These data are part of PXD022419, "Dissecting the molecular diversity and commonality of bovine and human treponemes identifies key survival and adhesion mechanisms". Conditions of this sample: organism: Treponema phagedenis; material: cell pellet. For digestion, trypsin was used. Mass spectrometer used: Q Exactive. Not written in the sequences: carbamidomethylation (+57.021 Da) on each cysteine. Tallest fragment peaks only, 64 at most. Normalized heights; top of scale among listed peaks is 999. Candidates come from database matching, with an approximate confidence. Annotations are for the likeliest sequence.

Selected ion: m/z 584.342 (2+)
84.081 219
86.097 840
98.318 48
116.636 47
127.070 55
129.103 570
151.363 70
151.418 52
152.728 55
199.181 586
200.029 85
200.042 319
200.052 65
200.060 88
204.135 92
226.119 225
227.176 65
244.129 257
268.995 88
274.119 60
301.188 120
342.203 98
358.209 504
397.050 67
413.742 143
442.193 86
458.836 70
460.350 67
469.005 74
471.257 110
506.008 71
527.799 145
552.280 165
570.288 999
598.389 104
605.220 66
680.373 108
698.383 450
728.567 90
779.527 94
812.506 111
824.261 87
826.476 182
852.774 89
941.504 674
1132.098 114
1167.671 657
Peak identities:
* 84.08 = Imm-K-NH3
* 86.10 = Imm-L/I
* 129.10 = y1-H2O
* 199.18 = a2
* 204.14 = y2
* 227.18 = b2
* 244.13 = DK internal
* 301.19 = y3
* 342.20 = b3
* 358.21 = y4
* 413.74 = y8^2
* 471.26 = y9^2
* 527.80 = y10^2
* 570.29 = y6
* 598.39 = b5
* 698.38 = y7
* 826.48 = y8
* 941.50 = y9
* 1167.67 = precursor
Best candidate: LLDKKPN(+0.98)GPGK (prob. 98%)
PTMs: deamidation on N7 | Molecular formula: C52H90N14O16 | Bonds covered: 8 of 10 | Protein match: Small ribosomal subunit protein uS4 (rpsD, A0A0B7GZT0) | Order not shown by the fragments: P6-N7, G10-K11